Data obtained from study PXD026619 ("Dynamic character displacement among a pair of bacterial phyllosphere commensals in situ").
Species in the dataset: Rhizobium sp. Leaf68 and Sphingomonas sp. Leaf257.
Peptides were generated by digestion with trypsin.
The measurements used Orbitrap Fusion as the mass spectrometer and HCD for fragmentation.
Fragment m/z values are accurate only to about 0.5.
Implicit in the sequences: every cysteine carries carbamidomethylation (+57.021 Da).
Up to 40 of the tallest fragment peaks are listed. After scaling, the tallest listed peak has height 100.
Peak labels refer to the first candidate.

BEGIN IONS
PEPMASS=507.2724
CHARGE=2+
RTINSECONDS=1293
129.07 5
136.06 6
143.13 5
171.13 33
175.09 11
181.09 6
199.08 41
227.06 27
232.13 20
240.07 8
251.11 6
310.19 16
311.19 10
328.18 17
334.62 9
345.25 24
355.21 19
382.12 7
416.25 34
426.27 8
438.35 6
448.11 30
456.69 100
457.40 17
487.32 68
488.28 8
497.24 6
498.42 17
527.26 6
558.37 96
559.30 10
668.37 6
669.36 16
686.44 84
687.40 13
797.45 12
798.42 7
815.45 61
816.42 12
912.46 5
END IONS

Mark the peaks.
171.13 (a2+); 175.09 (y1+); 181.09 (b2-H2O+); 199.08 (b2+); 232.13 (y2+); 310.19 (b3-H2O+); 328.18 (b3+); 345.25 (y3+); 416.25 (y4+); 438.35 (b4-H2O+); 456.69 (y9++); 487.32 (y5+); 488.28 (y5+ iso1); 498.42 (parent-H2O++); 527.26 (b5+); 558.37 (y6+); 559.30 (y6+ iso1); 668.37 (y7-H2O+); 669.36 (b7+); 686.44 (y7+); 687.40 (y7+ iso1); 797.45 (y8-H2O+); 815.45 (y8+); 816.42 (y8+ iso1); 912.46 (y9+)

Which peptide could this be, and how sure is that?
1) TPEQAAAIGR | high

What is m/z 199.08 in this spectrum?
m/z 199.08 represents b2+, namely the first 2 residues (TP), charge 1+.

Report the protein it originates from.
Tryptophan synthase alpha chain (trpA, A0ABU5LKX1, Sphingomonas sanguinis), residues 216 to 225.

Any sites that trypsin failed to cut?
Count: 0.